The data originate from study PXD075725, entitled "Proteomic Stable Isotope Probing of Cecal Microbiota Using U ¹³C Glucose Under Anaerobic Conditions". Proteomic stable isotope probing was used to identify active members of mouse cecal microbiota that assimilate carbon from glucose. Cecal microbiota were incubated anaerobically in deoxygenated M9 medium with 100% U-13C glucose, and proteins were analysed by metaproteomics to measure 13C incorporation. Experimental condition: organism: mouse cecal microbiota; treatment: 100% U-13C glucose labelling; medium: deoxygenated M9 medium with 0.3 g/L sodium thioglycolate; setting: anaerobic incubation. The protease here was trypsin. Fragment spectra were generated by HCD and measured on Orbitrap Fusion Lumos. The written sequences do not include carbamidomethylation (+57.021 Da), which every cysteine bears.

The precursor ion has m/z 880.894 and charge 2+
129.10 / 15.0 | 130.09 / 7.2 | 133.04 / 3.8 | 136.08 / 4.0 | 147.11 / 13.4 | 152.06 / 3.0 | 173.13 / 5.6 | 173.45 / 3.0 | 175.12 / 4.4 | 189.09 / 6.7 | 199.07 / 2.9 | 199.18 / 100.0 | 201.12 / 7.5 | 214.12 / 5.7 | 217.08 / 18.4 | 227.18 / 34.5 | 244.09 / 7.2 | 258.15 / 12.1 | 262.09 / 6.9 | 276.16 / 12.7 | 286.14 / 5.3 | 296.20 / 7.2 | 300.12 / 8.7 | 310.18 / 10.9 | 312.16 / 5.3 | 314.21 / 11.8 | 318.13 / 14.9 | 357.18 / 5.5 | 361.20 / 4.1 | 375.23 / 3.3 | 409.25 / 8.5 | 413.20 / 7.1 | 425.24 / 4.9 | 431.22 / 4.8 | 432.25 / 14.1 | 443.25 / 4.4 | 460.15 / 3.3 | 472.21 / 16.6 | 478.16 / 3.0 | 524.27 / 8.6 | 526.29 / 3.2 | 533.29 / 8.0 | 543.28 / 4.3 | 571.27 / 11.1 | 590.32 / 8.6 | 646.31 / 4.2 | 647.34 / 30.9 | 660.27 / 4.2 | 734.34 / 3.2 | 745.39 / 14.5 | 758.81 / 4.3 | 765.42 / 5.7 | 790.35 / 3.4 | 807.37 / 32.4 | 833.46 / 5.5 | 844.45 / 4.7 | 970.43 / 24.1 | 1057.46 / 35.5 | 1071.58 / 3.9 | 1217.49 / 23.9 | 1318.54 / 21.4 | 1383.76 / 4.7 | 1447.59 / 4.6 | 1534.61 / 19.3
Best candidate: IISETCSYCGGTGVEK
ID confidence: 99%
Elemental formula: C72H117N19O28S2
Explained intensity: 78%
Cleavages seen: 14 of 15
Residues whose order the peaks leave open: none
Marked peaks:
129.10 / 15.0 y1-H2O | 130.09 / 7.2 y1-NH3 | 133.04 / 3.8 imm. C(cam) | 136.08 / 4.0 imm. Y | 147.11 / 13.4 y1 | 152.06 / 3.0 n/a | 173.13 / 5.6 int IS-CO | 173.45 / 3.0 n/a | 175.12 / 4.4 n/a | 189.09 / 6.7 int SE-CO | 199.07 / 2.9 int SE-H2O | 199.18 / 100.0 a2 | 201.12 / 7.5 int IS | 214.12 / 5.7 n/a | 217.08 / 18.4 int SE | 227.18 / 34.5 b2 | 244.09 / 7.2 n/a | 258.15 / 12.1 y2-H2O | 262.09 / 6.9 int TC | 276.16 / 12.7 y2 | 286.14 / 5.3 int GVE | 296.20 / 7.2 b3-H2O | 300.12 / 8.7 int SET-H2O | 310.18 / 10.9 n/a | 312.16 / 5.3 n/a | 314.21 / 11.8 b3 | 318.13 / 14.9 int SET | 357.18 / 5.5 n/a | 361.20 / 4.1 n/a | 375.23 / 3.3 y3 | 409.25 / 8.5 n/a | 413.20 / 7.1 n/a | 425.24 / 4.9 b4-H2O | 431.22 / 4.8 int ISET | 432.25 / 14.1 y4 | 443.25 / 4.4 b4 | 460.15 / 3.3 n/a | 472.21 / 16.6 n/a | 478.16 / 3.0 int SETC | 524.27 / 8.6 n/a | 526.29 / 3.2 b5-H2O | 533.29 / 8.0 y5 | 543.28 / 4.3 n/a | 571.27 / 11.1 n/a | 590.32 / 8.6 y6 | 646.31 / 4.2 n/a | 647.34 / 30.9 y7 | 660.27 / 4.2 n/a | 734.34 / 3.2 n/a | 745.39 / 14.5 n/a | 758.81 / 4.3 y14-H2O²⁺ | 765.42 / 5.7 n/a | 790.35 / 3.4 y8-NH3 | 807.37 / 32.4 y8 | 833.46 / 5.5 n/a | 844.45 / 4.7 n/a | 970.43 / 24.1 y9 | 1057.46 / 35.5 y10 | 1071.58 / 3.9 n/a | 1217.49 / 23.9 y11 | 1318.54 / 21.4 y12 | 1383.76 / 4.7 n/a | 1447.59 / 4.6 y13 | 1534.61 / 19.3 y14